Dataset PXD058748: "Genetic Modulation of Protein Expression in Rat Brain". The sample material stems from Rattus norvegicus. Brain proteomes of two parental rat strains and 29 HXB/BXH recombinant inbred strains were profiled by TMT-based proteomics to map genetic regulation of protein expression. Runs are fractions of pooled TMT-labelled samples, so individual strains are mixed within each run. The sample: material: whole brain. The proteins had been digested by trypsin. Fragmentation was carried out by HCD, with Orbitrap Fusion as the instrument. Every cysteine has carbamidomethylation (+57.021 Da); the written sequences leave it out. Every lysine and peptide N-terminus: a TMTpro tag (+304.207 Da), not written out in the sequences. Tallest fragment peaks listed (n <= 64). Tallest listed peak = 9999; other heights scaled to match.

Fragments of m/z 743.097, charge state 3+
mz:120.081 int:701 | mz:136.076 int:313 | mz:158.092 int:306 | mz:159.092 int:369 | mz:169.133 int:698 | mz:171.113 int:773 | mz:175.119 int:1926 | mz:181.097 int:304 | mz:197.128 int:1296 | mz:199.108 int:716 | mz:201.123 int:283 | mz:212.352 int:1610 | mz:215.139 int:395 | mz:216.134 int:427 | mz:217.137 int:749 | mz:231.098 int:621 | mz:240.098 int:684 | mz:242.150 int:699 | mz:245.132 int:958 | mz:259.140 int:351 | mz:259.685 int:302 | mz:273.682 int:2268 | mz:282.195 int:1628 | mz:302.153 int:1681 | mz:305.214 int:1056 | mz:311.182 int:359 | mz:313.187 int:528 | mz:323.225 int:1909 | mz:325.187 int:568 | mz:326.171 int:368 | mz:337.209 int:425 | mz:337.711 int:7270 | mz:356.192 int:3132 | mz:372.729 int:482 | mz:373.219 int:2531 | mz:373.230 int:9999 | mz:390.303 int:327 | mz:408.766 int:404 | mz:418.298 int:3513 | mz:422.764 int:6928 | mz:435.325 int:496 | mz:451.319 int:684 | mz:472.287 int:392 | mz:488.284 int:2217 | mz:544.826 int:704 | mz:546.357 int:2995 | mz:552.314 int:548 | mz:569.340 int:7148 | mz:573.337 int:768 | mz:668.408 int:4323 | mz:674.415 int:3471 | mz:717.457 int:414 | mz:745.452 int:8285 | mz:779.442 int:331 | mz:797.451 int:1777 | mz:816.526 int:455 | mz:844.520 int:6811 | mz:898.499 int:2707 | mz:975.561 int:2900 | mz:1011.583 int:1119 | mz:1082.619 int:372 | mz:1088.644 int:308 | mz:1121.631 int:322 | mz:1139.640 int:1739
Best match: LQQAVMLGALTEVPVPTR (0.99)
Modified residues: only the fixed ones; Intensity explained: 62%; Backbone bonds with an ion: 16 of 17; Precursor neutral mass: 2226.269 Da
Assignments:
  158.092 y1-NH3
  169.133 internal-VP-CO
  171.113 internal-AV
  175.119 y1
  181.097 internal-PT-H2O
  197.128 internal-VP
  199.108 internal-PT
  215.139 internal-LT
  217.137 internal-ML-CO
  231.098 internal-TE
  242.150 internal-LGA
  245.132 internal-ML
  259.140 y2-NH3
  302.153 internal-AVM
  305.214 cleaved tag
  326.171 internal-EVP
  356.192 y3-NH3
  373.219 y3
  390.303 a1
  418.298 b1
  472.287 y4
  546.357 b2
  552.314 y5-NH3
  569.340 y5
  668.408 y6
  674.415 b3
  717.457 a4
  745.452 b4
  779.442 y7-H2O
  797.451 y7
  816.526 a5
  844.520 b5
  898.499 y8
  975.561 b6
  1011.583 y9
  1082.619 y10
  1088.644 b7
  1121.631 y11-H2O
  1139.640 y11